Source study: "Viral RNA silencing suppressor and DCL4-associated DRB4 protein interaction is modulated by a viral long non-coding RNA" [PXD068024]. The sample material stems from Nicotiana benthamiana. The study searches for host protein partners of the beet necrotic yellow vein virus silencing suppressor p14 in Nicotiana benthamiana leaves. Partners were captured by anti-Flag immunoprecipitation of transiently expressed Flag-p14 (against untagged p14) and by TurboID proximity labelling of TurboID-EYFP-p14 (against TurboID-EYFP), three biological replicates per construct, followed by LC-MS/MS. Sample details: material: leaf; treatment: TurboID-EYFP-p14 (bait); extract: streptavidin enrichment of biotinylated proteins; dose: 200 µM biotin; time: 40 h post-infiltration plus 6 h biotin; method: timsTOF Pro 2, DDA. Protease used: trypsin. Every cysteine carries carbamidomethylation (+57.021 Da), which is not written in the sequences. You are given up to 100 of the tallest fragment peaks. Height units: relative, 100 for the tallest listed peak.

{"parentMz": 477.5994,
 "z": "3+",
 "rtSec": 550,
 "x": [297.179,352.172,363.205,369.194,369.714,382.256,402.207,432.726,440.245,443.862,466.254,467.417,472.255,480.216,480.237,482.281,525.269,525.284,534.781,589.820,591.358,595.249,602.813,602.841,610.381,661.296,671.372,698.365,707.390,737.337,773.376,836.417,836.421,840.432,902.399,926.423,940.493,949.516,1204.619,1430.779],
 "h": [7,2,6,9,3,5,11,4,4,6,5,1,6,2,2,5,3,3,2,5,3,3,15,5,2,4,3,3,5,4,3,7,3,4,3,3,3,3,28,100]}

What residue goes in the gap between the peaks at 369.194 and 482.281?
Gap 113.087: leucine or isoleucine (L/I), residue mass 113.084.

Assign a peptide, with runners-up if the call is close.
1. LIHQVDDKIHGR: 0.99

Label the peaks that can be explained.
297.179 -> y5-NH3++; 352.172 -> y3-NH3; 363.205 -> y6++; 369.194 -> y3; 402.207 -> b7-H2O++; 466.254 -> b8-H2O++; 482.281 -> y4; 525.284 -> y9-H2O++; 591.358 -> b5; 602.813 -> y10++; 610.381 -> y5; 707.390 -> y6-H2O; 840.432 -> y7; 949.516 -> b8; 1204.619 -> y10; 1430.779 -> precursor

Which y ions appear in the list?
y3, y4, y5, y6, y7 and y10.